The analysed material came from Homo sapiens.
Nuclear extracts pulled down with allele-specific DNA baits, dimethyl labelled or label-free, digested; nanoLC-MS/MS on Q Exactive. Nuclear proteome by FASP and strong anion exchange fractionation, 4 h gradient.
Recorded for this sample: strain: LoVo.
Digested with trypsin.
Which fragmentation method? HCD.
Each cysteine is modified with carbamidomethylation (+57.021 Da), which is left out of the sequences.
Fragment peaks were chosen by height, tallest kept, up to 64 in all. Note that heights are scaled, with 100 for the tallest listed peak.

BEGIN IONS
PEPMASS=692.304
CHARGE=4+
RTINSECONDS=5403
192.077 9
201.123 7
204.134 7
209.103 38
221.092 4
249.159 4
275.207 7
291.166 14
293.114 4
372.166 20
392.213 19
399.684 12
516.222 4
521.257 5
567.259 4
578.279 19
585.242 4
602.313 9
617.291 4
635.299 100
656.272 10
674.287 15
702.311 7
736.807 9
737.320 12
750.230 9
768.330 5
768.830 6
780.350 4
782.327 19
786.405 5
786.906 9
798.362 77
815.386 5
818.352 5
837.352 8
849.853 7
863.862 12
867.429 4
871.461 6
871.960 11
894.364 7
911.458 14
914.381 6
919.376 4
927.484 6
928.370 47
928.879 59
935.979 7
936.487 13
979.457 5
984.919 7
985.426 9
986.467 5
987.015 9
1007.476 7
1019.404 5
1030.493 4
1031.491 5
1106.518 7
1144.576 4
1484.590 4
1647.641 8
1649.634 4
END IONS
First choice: AHYGSSAYGLVHCCYEIYGGETSGK
ID confidence: 0.99
Other possibilities: none in contention
Molecular formula: C120H172N32O40S2
Explained intensity: 69%
Protein match: DNA-directed RNA polymerase I subunit RPA1 (POLR1A, O95602)
Position in protein: 752-776
Order taken from the database: A1-H2, G4-S5, S6-A7, L10-V11, H12-C13, G24-K25
Assigned peaks: 204.134 [y2] | 209.103 [b2] | 221.092 [internal-YG] | 291.166 [y3] | 293.114 [internal-YE] | 372.166 [b3] | 392.213 [y4] | 399.684 [y8^2] | 516.222 [b5] | 521.257 [y5] | 578.279 [y6] | 585.242 [b6-H2O] | 617.291 [y7-H2O] | 635.299 [y7] | 656.272 [b7-H2O] | 674.287 [b7] | 702.311 [b13^2] | 780.350 [y8-H2O] | 782.327 [b14^2] | 798.362 [y8] | 837.352 [b8] | 863.862 [b15^2] | 894.364 [b9] | 919.376 [b16-H2O^2] | 928.370 [b16^2] | 928.879 [b16^2 iso1] | 984.919 [b17^2] | 985.426 [b17^2 iso1] | 1106.518 [b11]